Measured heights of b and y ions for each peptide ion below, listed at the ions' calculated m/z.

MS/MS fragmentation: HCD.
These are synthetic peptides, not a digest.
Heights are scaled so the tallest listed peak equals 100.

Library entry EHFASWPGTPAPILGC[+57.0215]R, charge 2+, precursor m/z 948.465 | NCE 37
175.119,28[y1]  267.109,62[b2]  414.177,37[b3]  572.246,7[b5]  715.392,11[y6]  883.482,24[y8]  1041.551,15[y10]  1138.604,100[y11]  1324.683,12[y12]  1411.715,17[y13]
1629.821,8[y15]

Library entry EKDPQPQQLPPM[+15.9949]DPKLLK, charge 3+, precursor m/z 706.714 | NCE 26
147.113,7[y1]  258.145,4[b2]  373.172,9[b3]  476.230,21[b8^2]  479.276,4[y8^2]  527.802,100[y9^2]  532.772,25[b9^2]  581.299,10[b10^2]  598.283,13[b5]  598.429,18[y5]
760.929,21[y13^2]  823.394,7[b7]  873.485,20[y15^2]  930.998,9[y16^2]  951.453,13[b8]  957.544,20[y8]  1054.597,91[y9]  1064.537,28[b9]  1167.681,4[y10]

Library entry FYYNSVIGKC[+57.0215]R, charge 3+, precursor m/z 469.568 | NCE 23
260.637,1[y4^2]  311.139,10[b2]  317.179,2[y5^2]  335.150,1[y2]  410.229,3[y7^2]  463.245,1[y3]  467.250,8[y8^2]  520.266,6[y4]  548.782,100[y9^2]  630.314,36[y10^2]
633.350,7[y5]  732.419,1[y6]  819.451,2[y7]  933.493,1[y8]

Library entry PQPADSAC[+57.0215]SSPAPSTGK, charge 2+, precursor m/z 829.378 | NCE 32
204.134,12[y2]  226.119,100[b2]  305.182,9[y3]  489.267,45[y5]  657.357,36[y7]  716.822,30[y15^2]  744.389,15[y8]  831.421,15[y9]  991.451,12[y10]  1062.488,7[y11]
1149.521,15[y12]  1264.547,11[y13]  1432.637,60[y15]

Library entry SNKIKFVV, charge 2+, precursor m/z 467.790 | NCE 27
118.086,50[y1]  202.082,48[b2]  217.155,39[y2]  330.177,20[b3]  359.716,23[b6^2]  364.223,8[y3]  367.252,21[y6^2]  409.250,100[b7^2]  424.274,24[y7^2]  443.261,44[b4]
492.318,34[y4]  571.356,18[b5]  605.402,48[y5]  718.425,46[b6]  733.497,56[y6]  817.493,36[b7]  847.540,3[y7]

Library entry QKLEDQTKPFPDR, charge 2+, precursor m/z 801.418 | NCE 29
175.119,46[y1]  370.245,8[b3]  387.199,33[y3]  534.267,7[y4]  614.314,10[b5]  616.799,6[y10^2]  631.320,100[y5]  673.341,25[y11^2]  737.388,24[y12^2]  759.415,12[y6]
860.462,11[y7]  971.516,25[b8]  988.521,39[y8]  1103.548,25[y9]  1232.591,31[y10]  1345.675,41[y11]

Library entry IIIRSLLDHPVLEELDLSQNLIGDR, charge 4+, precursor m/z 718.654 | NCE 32
175.119,22[y1]  227.175,2[b2]  230.629,1[y4^2]  287.171,1[y5^2]  290.146,5[y2]  340.259,1[b3]  344.193,1[y6^2]  347.167,70[y3]  408.222,3[y7^2]  451.738,2[y8^2]
457.622,1[b12^3]  460.251,84[y4]  496.361,1[b4]  500.636,1[b13^3]  508.280,1[y9^2]  531.327,12[b9^2]  543.651,1[b14^3]  573.336,32[y5]  579.853,4[b10^2]  581.345,1[b15^3]
619.688,1[b16^3]  622.336,1[y11^2]  629.388,23[b11^2]  657.382,1[b17^3]  685.930,22[b12^2]  687.378,54[y6]  696.477,2[b6]  729.079,1[b19^3]  750.451,28[b13^2]  767.093,3[b20^3]
804.788,4[b21^3]  809.561,3[b7]  814.972,60[b14^2]  871.514,16[b15^2]  902.469,25[y8]  924.588,13[b8]  929.028,100[b16^2]  985.570,10[b17^2]  1015.553,3[y9]  1029.086,6[b18^2]
1061.647,17[b9]  1093.115,2[b19^2]  1130.580,2[y10]  1150.136,4[b20^2]  1206.678,1[b21^2]  1257.768,2[b11]  1370.852,1[b12]